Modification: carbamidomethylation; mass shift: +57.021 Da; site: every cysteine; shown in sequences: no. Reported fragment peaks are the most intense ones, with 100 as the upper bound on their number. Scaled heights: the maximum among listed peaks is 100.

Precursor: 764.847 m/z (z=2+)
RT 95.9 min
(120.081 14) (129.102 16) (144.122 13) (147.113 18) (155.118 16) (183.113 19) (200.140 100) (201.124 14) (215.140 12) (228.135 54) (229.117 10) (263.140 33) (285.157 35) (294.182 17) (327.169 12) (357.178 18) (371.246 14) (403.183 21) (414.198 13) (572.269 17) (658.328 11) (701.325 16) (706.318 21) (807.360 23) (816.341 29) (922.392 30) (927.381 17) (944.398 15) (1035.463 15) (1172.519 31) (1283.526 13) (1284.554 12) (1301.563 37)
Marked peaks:
200.140,a(2)
228.135,b(2)
1301.563,y(10)
1172.519,y(9)
816.341,y(6)
357.178,b(3)
147.113,y(1)
294.182,y(2)
572.269,y(4)
927.381,y(7)-NH3
129.102,y(1)-H2O
701.325,y(5)
944.398,y(7)
120.081,F immonium
201.124,internal DL-CO
1283.526,y(10)-H2O
229.117,internal DL
Candidate sequences: {"NLEDLQDEYDFK": "very strong"}
Mods: none
Calculated mass: 1527.6729 Da
Share of listed intensity explained: 59%
Cleavages seen: 8 of 11
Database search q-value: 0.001

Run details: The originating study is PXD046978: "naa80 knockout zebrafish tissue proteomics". The material is from Danio rerio. Sample conditions: material: gut; genotype: wild type. Digestion of the proteins employed trypsin. For these measurements the instrument was Orbitrap Exploris 480 and fragmentation was done by HCD.